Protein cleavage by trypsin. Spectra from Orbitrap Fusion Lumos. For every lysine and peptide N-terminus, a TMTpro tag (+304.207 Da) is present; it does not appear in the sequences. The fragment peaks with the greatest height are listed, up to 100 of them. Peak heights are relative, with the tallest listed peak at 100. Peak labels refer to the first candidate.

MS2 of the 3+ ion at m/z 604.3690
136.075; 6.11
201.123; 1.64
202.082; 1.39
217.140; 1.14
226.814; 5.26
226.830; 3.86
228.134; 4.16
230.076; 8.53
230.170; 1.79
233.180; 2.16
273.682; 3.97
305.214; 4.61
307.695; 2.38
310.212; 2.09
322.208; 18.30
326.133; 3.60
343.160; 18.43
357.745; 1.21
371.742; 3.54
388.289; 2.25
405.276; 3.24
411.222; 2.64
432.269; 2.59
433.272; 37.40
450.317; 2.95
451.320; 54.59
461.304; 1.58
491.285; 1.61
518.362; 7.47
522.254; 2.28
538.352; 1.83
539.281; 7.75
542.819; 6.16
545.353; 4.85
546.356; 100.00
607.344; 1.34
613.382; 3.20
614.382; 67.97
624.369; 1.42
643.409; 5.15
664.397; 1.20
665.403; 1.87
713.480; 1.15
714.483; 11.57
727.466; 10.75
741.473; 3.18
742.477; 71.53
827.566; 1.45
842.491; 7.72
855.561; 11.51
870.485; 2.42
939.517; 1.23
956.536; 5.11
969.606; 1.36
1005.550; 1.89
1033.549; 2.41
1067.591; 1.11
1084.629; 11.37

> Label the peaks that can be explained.
136.075 Imm-Y; 202.082 int. ND-CO; 228.134 int. LN; 230.076 int. ND; 305.214 intact tag; 307.695 y2(2+); 310.212 int. LPV; 343.160 int. LND; 405.276 a1; 433.272 b1; 451.320 y1; 518.362 a2; 539.281 int. PVLND; 546.356 b2; 614.382 y2; 624.369 y8-H2O(2+); 643.409 b3; 714.483 a4; 727.466 y3; 742.477 b4; 827.566 a5; 842.491 y4; 855.561 b5; 939.517 y5-NH3; 956.536 y5; 969.606 b6; 1084.629 b7

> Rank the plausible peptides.
QLPVLNDLYK
Probability: 99%
Next best: n/a

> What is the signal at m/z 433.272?
The ion b1 gives the peak at m/z 433.272; it corresponds to the first residue (Q), charge 1+.

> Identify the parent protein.
Penicillin-binding protein (Bd2460, Q6MKD9), residues 184 to 193.